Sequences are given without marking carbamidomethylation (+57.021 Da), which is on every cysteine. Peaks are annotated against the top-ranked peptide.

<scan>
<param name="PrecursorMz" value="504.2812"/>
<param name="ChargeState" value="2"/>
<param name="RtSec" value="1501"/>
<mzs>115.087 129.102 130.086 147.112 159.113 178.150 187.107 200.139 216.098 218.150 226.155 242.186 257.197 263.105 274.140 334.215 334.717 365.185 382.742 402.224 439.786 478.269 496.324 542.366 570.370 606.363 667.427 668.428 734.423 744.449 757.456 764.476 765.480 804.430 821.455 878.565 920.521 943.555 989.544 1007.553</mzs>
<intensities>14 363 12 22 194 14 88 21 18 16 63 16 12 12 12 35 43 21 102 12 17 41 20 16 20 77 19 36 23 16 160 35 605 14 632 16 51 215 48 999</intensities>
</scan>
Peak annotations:
147.112  y1
218.150  y2
365.185  y3
478.269  y4
606.363  y5
734.423  y6
821.455  y7
920.521  y8
187.107  b2
274.140  b3
129.102  y1-H2O
130.086  y1-NH3
200.139  y2-H2O
542.366  y5-CH4SO
757.456  y7-CH4SO
804.430  y7-NH3
402.224  y7-H2O++
159.113  a2
1007.553  prec
Potential peptides:
* SVSQKLM(ox)AK - 0.99
Mods: oxidation on M7; Chemical formula: C42H78N12O14S; Calculated monoisotopic mass: 1006.5481 Da; Error: -0.3 ppm; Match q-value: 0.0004; Observed mass: 1006.548 Da; Order taken from the database: none

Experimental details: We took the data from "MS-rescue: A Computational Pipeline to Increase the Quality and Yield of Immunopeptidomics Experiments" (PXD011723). This sample is of Homo sapiens origin. Proteolytic digestion was not part of the sample preparation. MS used: Orbitrap Fusion Lumos.